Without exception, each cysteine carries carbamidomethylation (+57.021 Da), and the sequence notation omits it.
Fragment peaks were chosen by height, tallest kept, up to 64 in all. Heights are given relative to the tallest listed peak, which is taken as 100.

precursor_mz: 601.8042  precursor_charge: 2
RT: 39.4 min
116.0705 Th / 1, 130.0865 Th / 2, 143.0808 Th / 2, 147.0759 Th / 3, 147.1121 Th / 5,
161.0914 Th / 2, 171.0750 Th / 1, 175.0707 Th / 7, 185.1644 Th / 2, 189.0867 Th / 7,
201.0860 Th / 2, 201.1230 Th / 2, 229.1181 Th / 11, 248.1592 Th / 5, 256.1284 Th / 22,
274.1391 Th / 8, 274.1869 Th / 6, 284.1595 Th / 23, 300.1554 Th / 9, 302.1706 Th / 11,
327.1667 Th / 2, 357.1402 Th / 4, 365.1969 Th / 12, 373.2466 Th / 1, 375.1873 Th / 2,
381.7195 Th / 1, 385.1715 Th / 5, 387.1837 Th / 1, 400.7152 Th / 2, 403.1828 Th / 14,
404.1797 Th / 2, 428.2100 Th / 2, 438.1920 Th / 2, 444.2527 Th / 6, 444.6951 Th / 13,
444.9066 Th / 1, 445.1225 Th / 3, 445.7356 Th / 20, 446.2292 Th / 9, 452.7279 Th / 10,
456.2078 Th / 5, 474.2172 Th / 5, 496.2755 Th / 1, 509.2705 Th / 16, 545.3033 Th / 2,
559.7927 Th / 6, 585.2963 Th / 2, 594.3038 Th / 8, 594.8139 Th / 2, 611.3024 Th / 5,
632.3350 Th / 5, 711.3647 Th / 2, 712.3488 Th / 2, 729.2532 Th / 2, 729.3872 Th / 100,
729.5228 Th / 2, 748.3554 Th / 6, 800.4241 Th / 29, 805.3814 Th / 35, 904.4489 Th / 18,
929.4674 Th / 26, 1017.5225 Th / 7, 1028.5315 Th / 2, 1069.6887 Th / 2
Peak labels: y(7) at 729.3872; y(8) at 800.4241; y(9) at 929.4674; b(3)-18 at 256.1284; b(4) at 403.1828; y(7)^2 at 365.1969; internal VE at 229.1181; internal VEA at 300.1554; b(3) at 274.1391; b(2) at 175.0707; y(2) at 274.1869; b(5)-18 at 456.2078; y(6) at 632.3350; b(4)-18 at 385.1715; b(5) at 474.2172; a(2) at 147.0759; y(10) at 1028.5315; internal EA at 201.0860; internal VE-28 at 201.1230; y(8)^2 at 400.7152; a(4) at 375.1873; internal APSA at 327.1667; internal AA at 143.0808; y(5) at 545.3033; internal SVEA at 387.1837
Putative peptide: SSVEAPSAAEVR
Posterior probability: 99%
PTMs: none
Chemical formula: C49H83N15O20
Calculated mass: 1201.5939 Da
Precursor error: -0.0 ppm
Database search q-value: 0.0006
Source protein: G protein-regulated inducer of neurite outgrowth 1 (Gprin1, A0A8I6AJM0)
Location: 81-92
Species: Rattus norvegicus
Precursor neutral mass: 1201.594 Da
Cleavage: one end was not made by the enzyme
Residues whose order the peaks leave open: A8-E10, V11-R12

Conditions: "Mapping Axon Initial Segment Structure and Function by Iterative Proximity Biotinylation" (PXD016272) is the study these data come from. The sample was obtained from Rattus norvegicus. Sample conditions: strain: Sprague-Dawley; material: primary hippocampal neurons; extract: streptavidin pull-down of biotinylated proteins. The digestion used trypsin. Fragmentation by HCD.